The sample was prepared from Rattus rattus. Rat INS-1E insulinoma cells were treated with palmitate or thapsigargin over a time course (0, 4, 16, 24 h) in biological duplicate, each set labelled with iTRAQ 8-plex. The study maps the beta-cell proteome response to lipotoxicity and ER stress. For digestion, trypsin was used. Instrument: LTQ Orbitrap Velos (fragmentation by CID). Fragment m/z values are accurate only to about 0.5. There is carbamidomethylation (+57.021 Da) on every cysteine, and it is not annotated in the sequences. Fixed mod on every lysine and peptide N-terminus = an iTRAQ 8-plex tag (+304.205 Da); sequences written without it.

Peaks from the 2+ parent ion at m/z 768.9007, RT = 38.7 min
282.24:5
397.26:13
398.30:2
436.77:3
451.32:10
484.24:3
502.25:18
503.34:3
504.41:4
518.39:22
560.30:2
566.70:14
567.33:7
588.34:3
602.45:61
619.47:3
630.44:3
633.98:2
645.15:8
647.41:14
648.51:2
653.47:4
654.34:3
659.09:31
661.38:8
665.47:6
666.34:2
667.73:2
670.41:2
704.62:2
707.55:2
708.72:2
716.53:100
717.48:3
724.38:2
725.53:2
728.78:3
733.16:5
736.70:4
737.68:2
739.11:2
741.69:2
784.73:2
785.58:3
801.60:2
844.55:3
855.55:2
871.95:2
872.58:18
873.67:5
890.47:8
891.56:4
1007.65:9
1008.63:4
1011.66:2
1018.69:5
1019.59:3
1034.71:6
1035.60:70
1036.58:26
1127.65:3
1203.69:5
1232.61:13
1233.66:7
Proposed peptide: GREPGAYPALDS [near certain]
PTMs: only the fixed ones
Elemental formula: C60[13C]7H105N18[15N]O22
Calculated monoisotopic mass: 1535.7887 Da
Explained intensity: 71%
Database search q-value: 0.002
Source protein: Secretogranin-1 (Chgb, O35314)
Precursor neutral mass: 1535.787 Da
Peak assignments: {"484.24": "y5-H2O", "502.25": "y5", "503.34": "y5 iso1", "518.39": "b2", "588.34": "y11++", "602.45": "b9++", "619.47": "a3", "630.44": "b3-NH3", "647.41": "b3", "648.51": "b3 iso1", "659.09": "b10++", "665.47": "y6", "666.34": "y6 iso1", "716.53": "b11++ or a4", "844.55": "a6", "855.55": "b6-NH3", "872.58": "b6", "873.67": "b6 iso1", "890.47": "y9", "891.56": "y9 iso1", "1007.65": "a7", "1035.60": "b7", "1036.58": "b7 iso1", "1203.69": "b9"}